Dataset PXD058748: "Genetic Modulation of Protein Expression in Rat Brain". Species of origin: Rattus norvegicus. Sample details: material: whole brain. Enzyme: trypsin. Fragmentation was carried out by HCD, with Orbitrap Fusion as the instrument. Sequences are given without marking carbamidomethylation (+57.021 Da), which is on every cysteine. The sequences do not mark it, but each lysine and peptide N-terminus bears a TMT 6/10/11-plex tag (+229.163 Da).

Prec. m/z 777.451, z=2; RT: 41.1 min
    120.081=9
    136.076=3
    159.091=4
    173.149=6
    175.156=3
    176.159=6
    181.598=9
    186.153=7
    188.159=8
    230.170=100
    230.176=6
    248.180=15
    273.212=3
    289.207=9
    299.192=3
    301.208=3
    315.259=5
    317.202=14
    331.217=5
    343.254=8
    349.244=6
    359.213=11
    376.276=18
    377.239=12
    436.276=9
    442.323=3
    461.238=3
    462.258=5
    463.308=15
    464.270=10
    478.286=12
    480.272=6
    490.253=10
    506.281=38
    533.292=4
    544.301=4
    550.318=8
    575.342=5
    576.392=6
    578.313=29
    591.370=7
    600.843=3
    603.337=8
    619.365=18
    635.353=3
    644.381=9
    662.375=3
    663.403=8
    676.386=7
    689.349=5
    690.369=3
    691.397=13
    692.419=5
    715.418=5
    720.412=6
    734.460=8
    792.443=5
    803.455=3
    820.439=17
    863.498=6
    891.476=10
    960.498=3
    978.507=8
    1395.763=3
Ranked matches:
* SFNLEASLSK, probability 99%
PTMs: only the fixed ones | Calculated mass: 1552.8867 Da | Share of listed intensity explained: 50% | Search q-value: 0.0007 | Precursor neutral mass: 1552.887 Da | Order not shown by the fragments: none
Matched peaks: 230.170 = cleaved tag, 578.313 = b3, 376.276 = y1, 820.439 = b5, 463.308 = y2, 317.202 = b1, 691.397 = b4, 464.270 = b2, 891.476 = b6, 436.276 = a2, 120.081 = imm(F), 289.207 = a1, 978.507 = b7, 734.460 = y5, 550.318 = a3, 663.403 = a4, 863.498 = y6, 576.392 = y3, 792.443 = a5, 960.498 = b7-H2O